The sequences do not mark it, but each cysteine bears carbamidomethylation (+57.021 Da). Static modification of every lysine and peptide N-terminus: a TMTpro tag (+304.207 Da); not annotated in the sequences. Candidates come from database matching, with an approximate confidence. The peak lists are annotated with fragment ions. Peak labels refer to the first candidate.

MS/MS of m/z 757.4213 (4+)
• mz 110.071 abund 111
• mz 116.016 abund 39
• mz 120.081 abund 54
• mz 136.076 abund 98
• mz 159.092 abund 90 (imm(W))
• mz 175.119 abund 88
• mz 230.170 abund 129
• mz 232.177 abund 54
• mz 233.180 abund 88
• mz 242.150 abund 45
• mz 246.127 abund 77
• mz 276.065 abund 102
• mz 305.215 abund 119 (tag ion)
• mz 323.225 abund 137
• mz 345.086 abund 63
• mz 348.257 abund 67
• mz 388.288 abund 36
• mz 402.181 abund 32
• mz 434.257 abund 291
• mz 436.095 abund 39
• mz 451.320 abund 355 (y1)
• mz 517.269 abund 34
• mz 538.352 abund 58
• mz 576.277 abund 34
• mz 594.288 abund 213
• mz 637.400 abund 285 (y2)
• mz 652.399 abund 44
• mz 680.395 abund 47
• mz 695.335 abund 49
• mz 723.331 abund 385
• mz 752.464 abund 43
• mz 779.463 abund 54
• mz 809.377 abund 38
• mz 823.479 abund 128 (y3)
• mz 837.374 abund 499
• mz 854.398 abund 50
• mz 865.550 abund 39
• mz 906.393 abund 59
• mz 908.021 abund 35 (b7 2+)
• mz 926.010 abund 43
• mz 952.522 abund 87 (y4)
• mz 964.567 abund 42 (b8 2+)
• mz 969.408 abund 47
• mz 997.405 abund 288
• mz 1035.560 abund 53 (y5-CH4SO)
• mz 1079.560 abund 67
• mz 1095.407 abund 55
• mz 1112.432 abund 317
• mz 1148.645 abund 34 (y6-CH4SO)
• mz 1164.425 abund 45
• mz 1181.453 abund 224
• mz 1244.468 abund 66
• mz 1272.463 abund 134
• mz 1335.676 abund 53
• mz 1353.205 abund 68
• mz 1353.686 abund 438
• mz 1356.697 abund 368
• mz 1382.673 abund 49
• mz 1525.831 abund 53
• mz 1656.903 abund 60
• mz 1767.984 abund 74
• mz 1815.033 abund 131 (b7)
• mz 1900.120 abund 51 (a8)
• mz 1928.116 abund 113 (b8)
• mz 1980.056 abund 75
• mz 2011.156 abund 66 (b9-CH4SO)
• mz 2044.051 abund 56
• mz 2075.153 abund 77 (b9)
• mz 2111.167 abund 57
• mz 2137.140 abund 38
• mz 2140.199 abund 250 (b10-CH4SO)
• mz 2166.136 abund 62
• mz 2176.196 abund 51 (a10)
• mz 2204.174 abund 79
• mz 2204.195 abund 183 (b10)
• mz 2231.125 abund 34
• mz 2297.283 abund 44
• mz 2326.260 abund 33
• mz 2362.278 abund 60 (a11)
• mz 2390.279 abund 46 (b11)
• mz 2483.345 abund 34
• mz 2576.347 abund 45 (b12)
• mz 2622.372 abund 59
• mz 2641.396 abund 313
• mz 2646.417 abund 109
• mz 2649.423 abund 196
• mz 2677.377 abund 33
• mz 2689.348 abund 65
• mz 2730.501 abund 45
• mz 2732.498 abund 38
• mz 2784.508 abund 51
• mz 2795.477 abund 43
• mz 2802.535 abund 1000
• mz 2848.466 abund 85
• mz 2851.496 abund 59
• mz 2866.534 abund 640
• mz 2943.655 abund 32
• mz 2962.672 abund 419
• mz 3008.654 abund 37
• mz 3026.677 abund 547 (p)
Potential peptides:
  KEEEKEELM(+15.99)EWWK, probability 0.85
Error: -0.5 ppm | Share of listed intensity explained: 23% | Cleavages seen: 6 of 12 | From protein: Carboxypeptidase E (Cpe, P15087) | Location: 456-468 | Organism: Rattus norvegicus | Residues whose order the peaks leave open: K1-E7

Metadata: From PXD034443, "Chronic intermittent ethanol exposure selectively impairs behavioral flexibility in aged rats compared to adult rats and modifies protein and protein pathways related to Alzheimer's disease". The analysed material came from Rattus norvegicus. Experimental condition: material: hippocampus; time: aged (70 weeks old at start); tmt mix: ethanol gavage and water gavage rats; fraction: 3. Digestion protease: trypsin. Measured on Q Exactive HF.